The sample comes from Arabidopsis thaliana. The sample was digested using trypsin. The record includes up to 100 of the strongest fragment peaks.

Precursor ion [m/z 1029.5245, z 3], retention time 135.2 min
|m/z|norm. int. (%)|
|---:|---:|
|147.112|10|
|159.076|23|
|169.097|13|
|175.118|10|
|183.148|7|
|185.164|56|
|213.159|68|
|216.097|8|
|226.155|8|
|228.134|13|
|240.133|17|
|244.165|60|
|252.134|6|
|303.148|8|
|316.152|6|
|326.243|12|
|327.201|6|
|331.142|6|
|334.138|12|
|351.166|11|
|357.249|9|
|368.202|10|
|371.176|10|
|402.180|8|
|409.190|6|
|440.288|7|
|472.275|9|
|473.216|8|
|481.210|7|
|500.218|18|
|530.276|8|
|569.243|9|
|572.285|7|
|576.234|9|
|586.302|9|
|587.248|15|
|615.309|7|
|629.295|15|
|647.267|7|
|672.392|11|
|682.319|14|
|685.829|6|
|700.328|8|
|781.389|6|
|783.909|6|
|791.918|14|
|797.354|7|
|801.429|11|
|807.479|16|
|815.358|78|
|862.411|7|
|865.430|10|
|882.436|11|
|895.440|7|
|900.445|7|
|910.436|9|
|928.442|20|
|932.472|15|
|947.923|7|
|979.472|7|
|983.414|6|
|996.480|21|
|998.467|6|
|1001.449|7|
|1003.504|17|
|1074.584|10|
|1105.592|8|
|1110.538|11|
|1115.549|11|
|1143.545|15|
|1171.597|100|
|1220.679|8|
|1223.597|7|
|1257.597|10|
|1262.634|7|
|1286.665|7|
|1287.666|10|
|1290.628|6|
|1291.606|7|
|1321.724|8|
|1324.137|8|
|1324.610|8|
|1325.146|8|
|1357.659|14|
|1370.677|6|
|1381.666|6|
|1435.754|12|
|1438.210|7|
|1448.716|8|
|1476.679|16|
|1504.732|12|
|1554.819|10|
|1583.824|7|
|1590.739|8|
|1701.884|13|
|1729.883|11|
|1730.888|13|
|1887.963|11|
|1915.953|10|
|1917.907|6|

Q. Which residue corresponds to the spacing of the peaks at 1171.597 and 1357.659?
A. The residue matching the gap of 186.062 is glutamate (E) with carbamidomethylation, residue mass 186.064.

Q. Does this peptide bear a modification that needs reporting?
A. Yes, as follows: carbamidomethylation on E16.

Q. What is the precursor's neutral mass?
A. Using (m/z − 1.00728) × 3, the mass is 3085.552 Da.

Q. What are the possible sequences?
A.
- VIINPNRPSTQTNFFE(cam)PAAMESIDIPK [0.90]

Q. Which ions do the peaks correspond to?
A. 147.112 y1; 169.097 int PA; 185.164 a2; 213.159 b2; 216.097 int TN; 226.155 y2-H2O; 228.134 int IN; 240.133 int PAA; 244.165 y2; 316.152 int SID; 326.243 b3; 334.138 int FE(cam); 357.249 y3; 368.202 int PNR; 371.176 int PAAM; 440.288 b4; 472.275 y4; 500.218 int PAAME; 586.302 y11²⁺; 587.248 int PAAMES; 672.392 y6; 791.918 b14²⁺; 801.429 y7; 807.479 b7; 932.472 y8; 1003.504 y9; 1171.597 y11; 1220.679 b11; 1321.724 b12; 1324.137 y23²⁺; 1357.659 y12; 1435.754 b13; 1504.732 y13; 1729.883 b15; 1730.888 b15+i; 1887.963 a16; 1915.953 b16

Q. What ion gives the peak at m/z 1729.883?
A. Identity of m/z 1729.883: b15 - the first 15 residues (VIINPNRPSTQTNFF), charge 1+.

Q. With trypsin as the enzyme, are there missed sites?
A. There are none.

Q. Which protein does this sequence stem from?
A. Transducin/WD40 repeat-like superfamily protein (TWD40-1, F4J0P2), residues 277 to 303; the same sequence is also encoded elsewhere (other genes: 5).

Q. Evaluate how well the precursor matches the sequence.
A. Theoretical m/z = 1029.5254, thus error = -0.8 ppm.